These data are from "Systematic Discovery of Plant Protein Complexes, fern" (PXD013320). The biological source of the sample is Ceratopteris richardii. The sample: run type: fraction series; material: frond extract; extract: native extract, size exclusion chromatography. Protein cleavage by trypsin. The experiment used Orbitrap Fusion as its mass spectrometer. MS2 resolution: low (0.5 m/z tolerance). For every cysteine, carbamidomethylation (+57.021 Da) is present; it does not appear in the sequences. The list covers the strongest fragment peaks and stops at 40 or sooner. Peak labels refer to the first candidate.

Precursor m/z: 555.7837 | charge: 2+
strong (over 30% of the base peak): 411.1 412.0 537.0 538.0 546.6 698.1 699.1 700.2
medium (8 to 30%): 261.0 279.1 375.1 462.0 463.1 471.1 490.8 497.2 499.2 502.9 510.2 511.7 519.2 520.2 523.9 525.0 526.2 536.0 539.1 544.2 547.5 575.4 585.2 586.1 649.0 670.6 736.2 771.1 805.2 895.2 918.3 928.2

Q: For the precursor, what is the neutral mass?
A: Evaluating 2 × (m/z − 1.00728) gives 1109.553 Da.

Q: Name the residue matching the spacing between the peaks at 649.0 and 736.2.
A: Gap 87.2: serine (S), residue mass 87.0.

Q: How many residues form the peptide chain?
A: Length: 9 residues.

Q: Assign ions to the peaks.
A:
375.1: y3
462.0: y4
575.4: y5
499.2: y8^2
261.0: b2
536.0: b4
649.0: b5
736.2: b6
805.2: b7-18
918.3: b8-18
546.6: parent-18^2
463.1: y4+i

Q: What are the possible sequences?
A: (ac)-AM(ox)QFLSSLR (confidence 99%)

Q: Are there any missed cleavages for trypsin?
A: No.